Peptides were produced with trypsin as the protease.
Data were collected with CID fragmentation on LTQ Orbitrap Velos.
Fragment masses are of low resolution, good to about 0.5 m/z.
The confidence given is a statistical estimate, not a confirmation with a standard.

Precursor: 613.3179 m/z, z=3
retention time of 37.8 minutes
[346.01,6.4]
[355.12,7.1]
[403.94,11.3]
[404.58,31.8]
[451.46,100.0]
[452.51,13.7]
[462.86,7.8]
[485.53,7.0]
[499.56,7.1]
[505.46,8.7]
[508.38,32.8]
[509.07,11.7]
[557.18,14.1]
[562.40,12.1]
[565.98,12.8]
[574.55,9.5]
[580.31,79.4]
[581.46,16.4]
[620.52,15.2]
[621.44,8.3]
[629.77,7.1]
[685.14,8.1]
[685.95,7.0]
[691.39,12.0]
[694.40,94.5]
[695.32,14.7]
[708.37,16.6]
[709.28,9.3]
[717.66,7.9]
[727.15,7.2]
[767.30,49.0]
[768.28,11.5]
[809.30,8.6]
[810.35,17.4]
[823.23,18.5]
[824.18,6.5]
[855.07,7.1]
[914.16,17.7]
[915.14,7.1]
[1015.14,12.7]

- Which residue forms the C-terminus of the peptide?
  Lysine [K].

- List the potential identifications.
  1. [iTRAQ8plex]-VTDM[Oxidation]FTDQEK[iTRAQ8plex] (confidence 0.99)

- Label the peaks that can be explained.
  451.46: y1, 580.31: y2, 708.37: y3, 823.23: y4, 462.86: y5^2, 717.66: y9^2, 505.46: b2, 767.30: b4, 508.38: b6^2, 565.98: b7^2, 629.77: b8^2, 694.40: b9^2, 562.40: y2-18, 691.39: y3-17, 452.51: y1+i, 581.46: y2+i, 709.28: y3+i, 768.28: b4+i, 824.18: y4+i

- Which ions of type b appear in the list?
  b2, b4, b6, b7, b8 and b9.

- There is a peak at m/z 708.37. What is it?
  The peak at m/z 708.37 comes from y3, that is, the last 3 residues (QEK), charge 1+.

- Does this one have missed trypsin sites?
  None present.